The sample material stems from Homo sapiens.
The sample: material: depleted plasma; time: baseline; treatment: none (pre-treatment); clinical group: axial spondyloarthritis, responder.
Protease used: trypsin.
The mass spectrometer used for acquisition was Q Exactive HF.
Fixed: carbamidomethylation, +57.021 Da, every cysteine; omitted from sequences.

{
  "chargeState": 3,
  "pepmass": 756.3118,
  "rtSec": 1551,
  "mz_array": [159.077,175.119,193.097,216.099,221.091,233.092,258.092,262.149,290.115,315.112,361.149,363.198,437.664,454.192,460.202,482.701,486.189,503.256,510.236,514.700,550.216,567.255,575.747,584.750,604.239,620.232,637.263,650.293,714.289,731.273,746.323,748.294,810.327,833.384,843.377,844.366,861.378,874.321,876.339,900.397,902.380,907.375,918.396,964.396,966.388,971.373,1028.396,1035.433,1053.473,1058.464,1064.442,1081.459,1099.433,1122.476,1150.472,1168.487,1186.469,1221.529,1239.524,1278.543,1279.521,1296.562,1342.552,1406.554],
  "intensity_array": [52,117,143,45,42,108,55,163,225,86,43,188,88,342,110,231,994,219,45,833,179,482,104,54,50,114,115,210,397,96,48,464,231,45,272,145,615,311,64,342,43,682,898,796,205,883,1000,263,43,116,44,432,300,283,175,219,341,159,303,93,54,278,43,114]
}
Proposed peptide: KEDSCQLGYSAGPCM(+15.99)GM(+15.99)TSR
Match confidence: 99%
Modified residues: oxidation on M15 and oxidation on M17 | Error: +0.6 ppm | Backbone bonds with an ion: 16 of 19 | From protein: Protein AMBP (AMBP, P02760) | Location: 227-246 | Organism: Homo sapiens | Order taken from the database: K1-S4
Annotation:
int(SA) 159.077
y1 175.119
int(GY-CO) 193.097
int(SAG) 216.099
int(GY) 221.091
int(PC) 258.092
y2 262.149
int(GPC) 315.112
y3 363.198
y7++ 437.664
y8-CH4SO++ 454.192
b4 460.202
y9-CH4SO++ 482.701
y8++ 486.189
y5-CH4SO 503.256
y4 510.236
y9++ 514.700
y10++ 550.216
y5 567.255
b10-H2O++ 575.747
b10++ 584.750
b5 620.232
y6-CH4SO 650.293
y6 714.289
b6-NH3 731.273
b6 748.294
y7-CH4SO 810.327
a7 833.384
b7 861.378
y7 874.321
b8-H2O 900.397
y8-CH4SO 907.375
b8 918.396
y9-CH4SO 964.396
y8 971.373
y9 1028.396
y10-CH4SO 1035.433
a9 1053.473
b9-NH3 1064.442
b9 1081.459
y10 1099.433
b10-H2O 1150.472
b10 1168.487
y11 1186.469
b11-H2O 1221.529
b11 1239.524
b12-H2O 1278.543
b12-NH3 1279.521
b12 1296.562
y13-CH4SO 1342.552
y13 1406.554